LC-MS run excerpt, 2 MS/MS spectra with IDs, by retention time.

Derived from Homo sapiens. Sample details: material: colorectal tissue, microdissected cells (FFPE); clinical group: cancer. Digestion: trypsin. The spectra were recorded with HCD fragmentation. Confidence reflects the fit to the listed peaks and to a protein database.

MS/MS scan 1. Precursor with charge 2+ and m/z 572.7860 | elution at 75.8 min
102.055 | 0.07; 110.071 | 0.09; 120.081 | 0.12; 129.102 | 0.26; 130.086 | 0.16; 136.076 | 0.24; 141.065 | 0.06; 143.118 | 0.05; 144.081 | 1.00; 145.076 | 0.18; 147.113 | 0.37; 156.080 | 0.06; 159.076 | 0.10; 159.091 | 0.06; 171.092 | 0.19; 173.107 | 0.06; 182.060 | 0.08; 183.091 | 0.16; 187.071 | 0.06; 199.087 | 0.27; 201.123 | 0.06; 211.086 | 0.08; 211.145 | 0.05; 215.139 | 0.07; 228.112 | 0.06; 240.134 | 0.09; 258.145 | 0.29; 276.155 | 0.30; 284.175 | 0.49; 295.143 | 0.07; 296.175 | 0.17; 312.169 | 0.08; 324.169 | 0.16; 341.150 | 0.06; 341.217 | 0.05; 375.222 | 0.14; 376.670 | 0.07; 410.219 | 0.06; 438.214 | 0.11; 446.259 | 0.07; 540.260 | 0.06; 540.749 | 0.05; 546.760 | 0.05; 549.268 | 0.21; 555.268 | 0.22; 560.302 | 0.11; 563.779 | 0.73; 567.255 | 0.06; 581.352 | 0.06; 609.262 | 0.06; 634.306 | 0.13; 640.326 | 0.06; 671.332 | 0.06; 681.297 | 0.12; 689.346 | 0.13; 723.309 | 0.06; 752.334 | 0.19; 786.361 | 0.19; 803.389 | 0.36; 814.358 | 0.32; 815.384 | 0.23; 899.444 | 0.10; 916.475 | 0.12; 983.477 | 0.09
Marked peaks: 147.11 is y1, 276.16 is y2, 375.22 is y3, 446.26 is y4, 560.30 is y5, 689.35 is y6, 803.39 is y7, 916.48 is y8, 129.10 is y1-H2O, 130.09 is y1-NH3, 258.15 is y2-H2O, 671.33 is y6-H2O, 786.36 is y7-NH3, 899.44 is y8-NH3, 324.17 is b2-H2O, 438.21 is b3-H2O, 567.26 is b4-H2O, 681.30 is b5-H2O, 752.33 is b6-H2O, 563.78 is prec-H2O++, 102.06 is imm(E), 159.09 is imm(W)
Peptide call: [Acetyl]-WLNENAVEK
Estimated confidence: very strong
Modified residues: acetylation on the N-terminus; Protein match: Adenosylhomocysteinase (AHCY, P23526); Organism: Homo sapiens; Neutral mass: 1143.557 Da

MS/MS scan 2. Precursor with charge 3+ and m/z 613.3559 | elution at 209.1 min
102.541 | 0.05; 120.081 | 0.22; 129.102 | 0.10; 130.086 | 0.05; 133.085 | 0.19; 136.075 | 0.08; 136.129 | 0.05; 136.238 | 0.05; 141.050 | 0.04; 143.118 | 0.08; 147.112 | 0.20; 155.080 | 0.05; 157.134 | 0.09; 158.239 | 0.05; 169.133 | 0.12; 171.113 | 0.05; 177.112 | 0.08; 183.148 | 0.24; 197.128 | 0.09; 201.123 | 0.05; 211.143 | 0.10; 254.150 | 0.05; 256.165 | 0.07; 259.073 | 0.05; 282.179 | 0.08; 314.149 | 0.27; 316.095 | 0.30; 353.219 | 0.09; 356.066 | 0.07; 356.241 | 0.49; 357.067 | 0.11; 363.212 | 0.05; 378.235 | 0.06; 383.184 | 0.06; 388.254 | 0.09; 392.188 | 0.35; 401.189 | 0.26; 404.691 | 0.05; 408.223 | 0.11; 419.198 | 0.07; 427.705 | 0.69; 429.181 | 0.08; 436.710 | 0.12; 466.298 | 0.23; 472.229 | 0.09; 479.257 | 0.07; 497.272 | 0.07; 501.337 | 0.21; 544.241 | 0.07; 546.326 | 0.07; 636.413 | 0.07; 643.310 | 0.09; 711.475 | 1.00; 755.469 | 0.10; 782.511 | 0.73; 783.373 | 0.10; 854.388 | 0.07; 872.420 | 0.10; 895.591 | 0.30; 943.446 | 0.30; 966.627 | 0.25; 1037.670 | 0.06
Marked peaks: 147.11 is y1, 388.25 is y4, 501.34 is y5, 711.48 is y7, 356.24 is y7++, 782.51 is y8, 895.59 is y9, 966.63 is y10, 1037.67 is y11, 544.24 is b5, 643.31 is b6, 872.42 is b9, 943.45 is b10, 129.10 is y1-H2O, 130.09 is y1-NH3, 259.07 is b2-H2O, 316.10 is b3-H2O, 429.18 is b4-H2O, 783.37 is b8-H2O, 143.12 is int(GL-CO), 169.13 is int(PV-CO), 171.11 is int(GL), 183.15 is int(LP-CO), 197.13 is int(PV), 211.14 is int(LP), 254.15 is int(PVG), 256.17 is int(AAI), 282.18 is int(IAP), 353.22 is int(AIAP), 466.30 is int(PIIAA), 497.27 is int(PVGTAA)
Peptide call: EM[Oxidation]GLPVGTAAIAPIIAAVK
Estimated confidence: very strong
Modified residues: oxidation on M2; Protein match: Zinc phosphodiesterase ELAC protein 2 (ELAC2, Q9BQ52); Organism: Homo sapiens; Neutral mass: 1837.046 Da